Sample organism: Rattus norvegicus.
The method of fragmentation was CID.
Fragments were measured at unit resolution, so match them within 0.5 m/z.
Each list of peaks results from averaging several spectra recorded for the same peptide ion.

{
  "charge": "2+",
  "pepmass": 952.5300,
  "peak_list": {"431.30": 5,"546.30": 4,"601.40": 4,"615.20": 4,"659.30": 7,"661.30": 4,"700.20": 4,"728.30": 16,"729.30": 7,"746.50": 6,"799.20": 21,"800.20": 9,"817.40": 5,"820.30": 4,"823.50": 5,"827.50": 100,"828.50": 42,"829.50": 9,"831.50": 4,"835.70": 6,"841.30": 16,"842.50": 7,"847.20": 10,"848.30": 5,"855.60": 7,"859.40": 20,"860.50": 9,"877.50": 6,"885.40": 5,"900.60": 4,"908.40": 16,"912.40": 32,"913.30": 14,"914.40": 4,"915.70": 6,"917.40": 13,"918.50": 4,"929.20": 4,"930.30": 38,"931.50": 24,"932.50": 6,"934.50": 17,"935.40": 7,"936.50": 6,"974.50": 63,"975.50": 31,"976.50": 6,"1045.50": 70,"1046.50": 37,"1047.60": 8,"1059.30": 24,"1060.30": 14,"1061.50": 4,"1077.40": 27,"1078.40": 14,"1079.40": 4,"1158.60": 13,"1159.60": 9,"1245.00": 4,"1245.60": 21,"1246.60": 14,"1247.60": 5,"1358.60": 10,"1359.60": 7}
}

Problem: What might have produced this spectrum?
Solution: LFGEVLSLAFPEGIVAGGK
P(correct): 0.99
Could also be: none

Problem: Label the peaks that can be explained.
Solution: 827.50 (y9); 1045.50 (y11); 974.50 (y10); 828.50 (y9 isotope); 1046.50 (y11 isotope); 912.40 (b9-H2O); 975.50 (y10 isotope); 1077.40 (b10); 1245.60 (y13); 859.40 (b8); 728.30 (b7-H2O); 841.30 (b8-H2O); 1078.40 (b10 isotope); 1246.60 (y13 isotope); 913.30 (b9-H2O isotope); 1158.60 (y12); 1358.60 (y14); 860.50 (b8 isotope); 1159.60 (y12 isotope); 1359.60 (y14 isotope); 659.30 (b6); 431.30 (y5); 601.40 (y7); 546.30 (b5); 831.50 (a8)

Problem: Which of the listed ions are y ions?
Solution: y5, y7, y9, y10, y11, y12, y13 and y14.

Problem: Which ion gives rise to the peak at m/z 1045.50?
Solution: The peak at m/z 1045.50 is y11: the last 11 residues (AFPEGIVAGGK), charge 1+.

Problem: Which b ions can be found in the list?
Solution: b5, b6, b8 and b10.

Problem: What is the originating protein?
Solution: Chloride channel protein ClC-Kb (Clcnkb, P51802), residues 439 to 457.